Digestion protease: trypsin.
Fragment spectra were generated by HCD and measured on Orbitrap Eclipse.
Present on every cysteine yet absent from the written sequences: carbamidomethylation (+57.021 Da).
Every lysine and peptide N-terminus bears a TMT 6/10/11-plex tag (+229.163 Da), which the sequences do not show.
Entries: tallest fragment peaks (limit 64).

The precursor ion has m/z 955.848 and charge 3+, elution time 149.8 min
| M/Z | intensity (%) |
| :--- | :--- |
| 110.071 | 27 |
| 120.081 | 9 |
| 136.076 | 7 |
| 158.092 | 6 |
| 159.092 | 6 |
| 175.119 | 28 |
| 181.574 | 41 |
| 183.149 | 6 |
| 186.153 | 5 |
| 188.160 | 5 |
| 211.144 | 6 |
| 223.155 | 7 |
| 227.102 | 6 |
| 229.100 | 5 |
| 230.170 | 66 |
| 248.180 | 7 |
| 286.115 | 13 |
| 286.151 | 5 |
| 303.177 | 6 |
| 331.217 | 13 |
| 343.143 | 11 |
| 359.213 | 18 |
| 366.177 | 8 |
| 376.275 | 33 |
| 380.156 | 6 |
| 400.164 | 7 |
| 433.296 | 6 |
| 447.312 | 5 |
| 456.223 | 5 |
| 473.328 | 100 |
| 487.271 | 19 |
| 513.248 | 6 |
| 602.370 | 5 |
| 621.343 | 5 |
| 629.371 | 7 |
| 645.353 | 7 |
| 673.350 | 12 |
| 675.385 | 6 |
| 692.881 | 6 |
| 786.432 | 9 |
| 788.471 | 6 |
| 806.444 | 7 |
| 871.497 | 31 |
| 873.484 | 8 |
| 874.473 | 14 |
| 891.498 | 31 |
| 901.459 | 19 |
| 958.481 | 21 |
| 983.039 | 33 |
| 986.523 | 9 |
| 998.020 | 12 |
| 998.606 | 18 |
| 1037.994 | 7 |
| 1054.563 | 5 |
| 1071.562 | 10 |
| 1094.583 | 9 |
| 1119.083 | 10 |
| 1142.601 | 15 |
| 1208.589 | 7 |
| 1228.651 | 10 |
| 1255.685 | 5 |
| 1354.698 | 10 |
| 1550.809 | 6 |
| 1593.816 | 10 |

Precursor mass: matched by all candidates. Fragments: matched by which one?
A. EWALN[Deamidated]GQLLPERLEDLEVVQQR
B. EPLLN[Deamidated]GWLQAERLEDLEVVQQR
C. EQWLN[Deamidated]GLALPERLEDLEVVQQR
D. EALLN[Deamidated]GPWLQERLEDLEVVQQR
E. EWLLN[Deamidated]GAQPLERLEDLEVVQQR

Answer: C
For the b and y ions, the match counts are 15 for A, 11 for B, 20 for C, 11 for D and 12 for E.

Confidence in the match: 99%
Fragment assignments: 175.119 (y1), 303.177 (y2), 629.371 (y5), 871.497 (y7), 986.523 (y8), 1228.651 (y10), 692.881 (y11++), 983.039 (y17++), 359.213 (b1), 487.271 (b2), 673.350 (b3), 786.432 (b4), 901.459 (b5), 958.481 (b6), 1071.562 (b7), 1142.601 (b8), 1255.685 (b9), 998.020 (b15++), 1054.563 (b16++), 1119.083 (b17++), 158.092 (y1-NH3), 286.151 (y2-NH3), 1593.816 (y13-NH3), 331.217 (a1), 645.353 (a3), 159.092 (imm W), 230.170 (cleaved tag)